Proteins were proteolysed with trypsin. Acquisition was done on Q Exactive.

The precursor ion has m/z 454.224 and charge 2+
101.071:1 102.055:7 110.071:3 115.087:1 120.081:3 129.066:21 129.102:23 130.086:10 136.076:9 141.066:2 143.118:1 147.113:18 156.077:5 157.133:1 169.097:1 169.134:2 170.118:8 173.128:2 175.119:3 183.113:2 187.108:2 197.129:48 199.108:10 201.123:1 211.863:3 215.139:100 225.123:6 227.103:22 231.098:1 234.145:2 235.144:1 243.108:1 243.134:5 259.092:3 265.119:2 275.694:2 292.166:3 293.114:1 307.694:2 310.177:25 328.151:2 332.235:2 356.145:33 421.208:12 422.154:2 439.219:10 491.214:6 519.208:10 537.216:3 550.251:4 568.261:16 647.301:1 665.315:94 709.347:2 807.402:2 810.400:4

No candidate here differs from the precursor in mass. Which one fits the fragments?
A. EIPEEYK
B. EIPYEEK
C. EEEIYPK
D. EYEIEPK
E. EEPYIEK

A.

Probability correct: 99%
Labelled peaks: 102.055 = a1, 129.102 = y1-H2O, 130.086 = y1-NH3, 136.076 = imm(Y), 147.113 = y1, 199.108 = int. PE-CO, 215.139 = a2, 225.123 = b2-H2O, 227.103 = int. PE, 231.098 = int. EE-CO, 243.134 = b2, 259.092 = int. EE, 265.119 = int. EY-CO, 292.166 = y2-H2O, 293.114 = int. EY, 310.177 = y2, 356.145 = int. PEE, 421.208 = y3-H2O, 422.154 = int. EEY, 439.219 = y3, 519.208 = int. PEEY, 550.251 = y4-H2O, 568.261 = y4, 647.301 = y5-H2O, 665.315 = y5